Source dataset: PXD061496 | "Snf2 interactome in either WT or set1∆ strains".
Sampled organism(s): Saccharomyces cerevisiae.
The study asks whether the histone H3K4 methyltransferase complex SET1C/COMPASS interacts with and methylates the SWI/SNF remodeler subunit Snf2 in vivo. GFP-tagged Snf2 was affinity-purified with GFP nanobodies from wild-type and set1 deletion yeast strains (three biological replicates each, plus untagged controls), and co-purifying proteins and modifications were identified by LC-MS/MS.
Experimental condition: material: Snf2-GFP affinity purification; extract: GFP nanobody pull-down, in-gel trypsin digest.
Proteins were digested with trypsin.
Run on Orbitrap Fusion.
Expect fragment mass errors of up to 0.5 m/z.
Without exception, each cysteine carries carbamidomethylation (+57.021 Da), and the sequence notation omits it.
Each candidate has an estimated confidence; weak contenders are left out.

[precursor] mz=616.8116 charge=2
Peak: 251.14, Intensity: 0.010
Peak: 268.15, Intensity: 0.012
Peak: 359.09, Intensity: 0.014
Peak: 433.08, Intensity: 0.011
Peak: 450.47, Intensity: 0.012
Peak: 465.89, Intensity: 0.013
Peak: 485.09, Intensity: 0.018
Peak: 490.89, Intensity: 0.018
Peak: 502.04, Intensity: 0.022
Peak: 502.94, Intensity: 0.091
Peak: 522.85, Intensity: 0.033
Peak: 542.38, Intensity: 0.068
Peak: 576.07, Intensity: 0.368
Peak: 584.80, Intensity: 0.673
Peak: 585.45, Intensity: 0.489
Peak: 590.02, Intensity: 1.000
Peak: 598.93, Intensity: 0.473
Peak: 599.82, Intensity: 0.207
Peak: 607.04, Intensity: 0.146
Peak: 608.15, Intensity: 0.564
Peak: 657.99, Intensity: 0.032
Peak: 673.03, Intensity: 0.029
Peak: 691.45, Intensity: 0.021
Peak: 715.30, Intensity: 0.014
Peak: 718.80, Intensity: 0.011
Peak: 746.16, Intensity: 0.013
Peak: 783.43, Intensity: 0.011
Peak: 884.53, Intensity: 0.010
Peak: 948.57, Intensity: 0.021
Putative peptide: QRQELQM(+15.99)QR
Assignment confidence: 90%
Molecular formula: C48H85N19O17S | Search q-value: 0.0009 | From protein: Transcription regulatory protein SNF2 (SNF2, P22082) | Location: 50-58 | Organism: Saccharomyces cerevisiae | Precursor neutral mass: 1231.609 Da | Stretches of unproven order: Q1-R2, Q3-E4, L5-R9
Assigned peaks: b4 542.38; prec-H2O^2 608.15; y5 691.45; y7 948.57